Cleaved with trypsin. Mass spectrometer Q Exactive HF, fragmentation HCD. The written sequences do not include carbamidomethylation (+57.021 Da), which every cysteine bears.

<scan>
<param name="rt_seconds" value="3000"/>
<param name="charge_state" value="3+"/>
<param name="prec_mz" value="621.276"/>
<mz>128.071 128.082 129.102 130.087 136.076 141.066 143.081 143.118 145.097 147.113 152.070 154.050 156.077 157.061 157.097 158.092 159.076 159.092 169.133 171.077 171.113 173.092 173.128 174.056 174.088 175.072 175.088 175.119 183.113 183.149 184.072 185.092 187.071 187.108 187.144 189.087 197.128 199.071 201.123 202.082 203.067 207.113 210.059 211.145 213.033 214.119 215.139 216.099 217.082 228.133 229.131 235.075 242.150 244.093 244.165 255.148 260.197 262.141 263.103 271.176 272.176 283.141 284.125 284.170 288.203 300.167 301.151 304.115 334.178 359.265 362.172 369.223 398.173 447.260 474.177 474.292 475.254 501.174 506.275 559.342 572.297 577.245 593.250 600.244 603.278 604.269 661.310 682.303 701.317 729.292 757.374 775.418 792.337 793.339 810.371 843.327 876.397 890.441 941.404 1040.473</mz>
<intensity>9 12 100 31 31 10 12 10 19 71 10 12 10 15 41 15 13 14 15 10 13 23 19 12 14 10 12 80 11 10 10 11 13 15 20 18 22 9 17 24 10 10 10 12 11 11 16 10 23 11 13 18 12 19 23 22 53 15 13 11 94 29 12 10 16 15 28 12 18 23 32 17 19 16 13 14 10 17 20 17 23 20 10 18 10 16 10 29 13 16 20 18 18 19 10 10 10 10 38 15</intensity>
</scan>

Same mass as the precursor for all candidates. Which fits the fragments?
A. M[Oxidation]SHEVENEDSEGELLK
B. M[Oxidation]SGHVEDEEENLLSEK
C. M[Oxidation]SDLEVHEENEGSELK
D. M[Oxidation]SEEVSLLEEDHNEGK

Answer: A

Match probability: 99%
Explained peaks: 129.102 y1-18, 130.087 y1-17, 147.113 y1, 171.077 b2-64, 187.144 y3^2+, 235.075 b2, 260.197 y2, 501.174 b4, 559.342 y5, 600.244 b5, 729.292 b6, 775.418 y7, 843.327 b7, 890.441 y8